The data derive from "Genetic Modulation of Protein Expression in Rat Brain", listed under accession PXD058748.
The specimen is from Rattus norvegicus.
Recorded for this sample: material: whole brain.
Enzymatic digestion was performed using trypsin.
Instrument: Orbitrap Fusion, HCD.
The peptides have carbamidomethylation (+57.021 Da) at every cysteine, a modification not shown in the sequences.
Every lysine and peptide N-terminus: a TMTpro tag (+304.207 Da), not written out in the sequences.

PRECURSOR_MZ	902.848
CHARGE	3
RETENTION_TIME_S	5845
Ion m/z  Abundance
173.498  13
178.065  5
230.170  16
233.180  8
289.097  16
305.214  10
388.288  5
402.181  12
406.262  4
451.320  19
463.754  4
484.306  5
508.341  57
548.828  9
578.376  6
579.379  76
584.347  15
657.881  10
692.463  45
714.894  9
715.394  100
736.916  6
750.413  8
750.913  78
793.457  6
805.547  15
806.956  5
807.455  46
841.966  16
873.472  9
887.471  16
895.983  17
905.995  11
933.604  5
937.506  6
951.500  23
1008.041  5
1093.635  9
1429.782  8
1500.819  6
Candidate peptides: {"TKEEAFDAICQLIAGK": 0.99}
Molecular formula: C102[13C]21H203N23[15N]6O35S
Explained intensity: 80%
Cleavages seen: 14 of 15
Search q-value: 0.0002
Protein: Tubulin polymerization-promoting protein family member 3 (Tppp3, Q5PPN5)
Protein's organism: Rattus norvegicus
Precursor neutral mass: 2705.522 Da
What each peak is:
- b7++, 715.394
- b8++, 750.913
- y3, 579.379
- y2, 508.341
- b9++, 807.455
- y4, 692.463
- b11++, 951.500
- y1, 451.320
- b10++, 887.471
- int. CQ, 289.097
- y5, 805.547
- b5++, 584.347
- int. ICQ, 402.181
- intact tag, 305.214
- b6++, 657.881
- b4++, 548.828
- y7, 1093.635
- b7, 1429.782
- b8, 1500.819
- b12++, 1008.041
- b3++, 484.306
- y6, 933.604
- b1, 406.262